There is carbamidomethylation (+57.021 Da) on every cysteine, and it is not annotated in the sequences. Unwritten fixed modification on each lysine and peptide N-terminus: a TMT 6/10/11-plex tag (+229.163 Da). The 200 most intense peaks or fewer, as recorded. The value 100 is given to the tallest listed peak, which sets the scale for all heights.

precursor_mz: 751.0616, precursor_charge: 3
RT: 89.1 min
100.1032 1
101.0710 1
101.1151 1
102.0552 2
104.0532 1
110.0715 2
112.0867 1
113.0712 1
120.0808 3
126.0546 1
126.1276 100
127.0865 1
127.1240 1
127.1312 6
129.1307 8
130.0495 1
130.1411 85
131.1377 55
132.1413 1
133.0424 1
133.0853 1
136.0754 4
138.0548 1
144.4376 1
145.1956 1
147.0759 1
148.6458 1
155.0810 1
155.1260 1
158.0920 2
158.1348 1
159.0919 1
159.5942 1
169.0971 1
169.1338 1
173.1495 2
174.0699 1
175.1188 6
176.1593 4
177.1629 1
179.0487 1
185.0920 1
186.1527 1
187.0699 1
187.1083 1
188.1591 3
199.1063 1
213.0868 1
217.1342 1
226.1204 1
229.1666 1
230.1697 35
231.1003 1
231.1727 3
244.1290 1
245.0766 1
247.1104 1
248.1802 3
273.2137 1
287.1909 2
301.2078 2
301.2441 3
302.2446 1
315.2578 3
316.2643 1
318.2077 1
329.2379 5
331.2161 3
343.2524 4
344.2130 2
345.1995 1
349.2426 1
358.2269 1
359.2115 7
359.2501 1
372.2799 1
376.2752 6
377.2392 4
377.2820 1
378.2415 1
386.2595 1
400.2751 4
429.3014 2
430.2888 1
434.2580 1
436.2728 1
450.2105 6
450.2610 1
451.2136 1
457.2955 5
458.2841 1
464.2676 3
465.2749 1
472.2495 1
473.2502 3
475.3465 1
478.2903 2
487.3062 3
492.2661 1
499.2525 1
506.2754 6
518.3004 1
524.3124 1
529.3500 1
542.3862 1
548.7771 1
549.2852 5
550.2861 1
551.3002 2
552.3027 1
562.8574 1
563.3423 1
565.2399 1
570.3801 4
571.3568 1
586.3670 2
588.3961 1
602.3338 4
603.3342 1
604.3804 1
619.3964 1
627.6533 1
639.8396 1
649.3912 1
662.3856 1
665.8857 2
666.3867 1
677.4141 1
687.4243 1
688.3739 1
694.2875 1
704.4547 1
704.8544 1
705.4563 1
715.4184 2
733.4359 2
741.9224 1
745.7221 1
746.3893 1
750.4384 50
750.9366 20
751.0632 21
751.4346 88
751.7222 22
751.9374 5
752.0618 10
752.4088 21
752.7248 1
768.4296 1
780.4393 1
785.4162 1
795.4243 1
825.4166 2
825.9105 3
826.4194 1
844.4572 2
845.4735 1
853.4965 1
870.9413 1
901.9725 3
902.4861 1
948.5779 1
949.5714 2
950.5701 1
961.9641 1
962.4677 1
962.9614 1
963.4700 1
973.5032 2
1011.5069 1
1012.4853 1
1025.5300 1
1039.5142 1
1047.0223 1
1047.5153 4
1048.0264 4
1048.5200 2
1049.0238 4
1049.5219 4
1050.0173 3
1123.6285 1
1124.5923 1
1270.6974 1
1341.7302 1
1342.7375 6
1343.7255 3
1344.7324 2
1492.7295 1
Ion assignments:
  175.1188 y1 +R
  450.2105 y4 +GSM
  639.8396 y9^2+
  825.4166 y12^2+ +LEE
  961.9641 y15^2+ +ASD
  329.2379 b1 +V
  400.2751 b2 +A
  487.3062 b3 +S
  602.3338 b4 +D
  715.4184 b5 +L
  844.4572 b6 +E
  973.5032 b7 +E
  665.8857 b8^2+ +K
  158.0920 y1-NH3
  301.2441 a1
  372.2799 a2
  687.4243 a5
  751.0632 p^3+
  102.0552 imm E
  104.0532 imm M
  112.0867 imm R-NH3
  230.1697 cleaved tag
  126.1276 reporter ion
  127.1240 reporter ion
  127.1312 reporter ion
  129.1307 reporter ion
  130.1411 reporter ion
  131.1377 reporter ion
  132.1413 reporter ion M+1
  231.1727 cleaved tag M+1
  302.2446 a1 M+1
  451.2136 y4 M+1
  603.3342 b4 M+1
  666.3867 b8^2+ M+1
  962.4677 y15^2+ M+1
  962.9614 y15^2+ M+2
  963.4700 y15^2+ M+3
Proposed peptides:
* VASDLEEKVEENGSMR [confident, 99%]
Mods: only the fixed ones | Error: +2.8 ppm | Explained intensity: 46% | Protein's organism: Equus caballus | Measured neutral mass: 2250.163 Da | Termini: one end was not made by the enzyme | Order taken from the database: V9-N12, G13-M15

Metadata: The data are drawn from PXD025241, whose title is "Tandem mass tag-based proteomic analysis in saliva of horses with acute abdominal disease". Material from Equus caballus was analysed. Sample conditions: material: saliva; mixed conditions: acute abdominal disease and healthy horses with pooled internal standard. Protein digestion was performed with trypsin. The mass spectrometer used for acquisition was Q Exactive Plus.